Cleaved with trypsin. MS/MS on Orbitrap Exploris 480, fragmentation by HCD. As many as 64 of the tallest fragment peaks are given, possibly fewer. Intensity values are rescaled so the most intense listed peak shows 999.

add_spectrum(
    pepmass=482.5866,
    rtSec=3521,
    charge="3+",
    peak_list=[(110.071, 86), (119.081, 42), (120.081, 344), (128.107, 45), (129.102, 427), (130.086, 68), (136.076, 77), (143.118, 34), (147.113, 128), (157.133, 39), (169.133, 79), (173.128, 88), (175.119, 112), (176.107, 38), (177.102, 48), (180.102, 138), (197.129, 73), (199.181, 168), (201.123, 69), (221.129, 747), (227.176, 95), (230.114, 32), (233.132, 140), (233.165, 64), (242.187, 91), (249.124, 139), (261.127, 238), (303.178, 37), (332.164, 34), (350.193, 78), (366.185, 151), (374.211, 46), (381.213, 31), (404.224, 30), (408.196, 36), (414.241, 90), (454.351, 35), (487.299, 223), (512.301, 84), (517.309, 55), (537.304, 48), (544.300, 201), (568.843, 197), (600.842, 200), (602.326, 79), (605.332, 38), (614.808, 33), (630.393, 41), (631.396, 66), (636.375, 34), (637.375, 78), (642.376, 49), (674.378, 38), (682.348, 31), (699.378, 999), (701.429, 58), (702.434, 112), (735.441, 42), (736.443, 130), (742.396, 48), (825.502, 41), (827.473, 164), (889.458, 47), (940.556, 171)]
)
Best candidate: VTQDIFHVEMVK
Certainty: high, 90%
Calculated mass: 1444.7384 Da
Mass error: -0.3 ppm
Matched intensity: 18%
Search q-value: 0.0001
Fragment annotation: H immonium (110.071); F immonium (120.081); y1-H2O+ (129.102); y1-NH3+ (130.086); y1+ (147.113); a2+ (173.128); b2+ (201.123); y5+ (605.332); y10-NH3++ (614.808); y6+ (742.396); y7+ (889.458)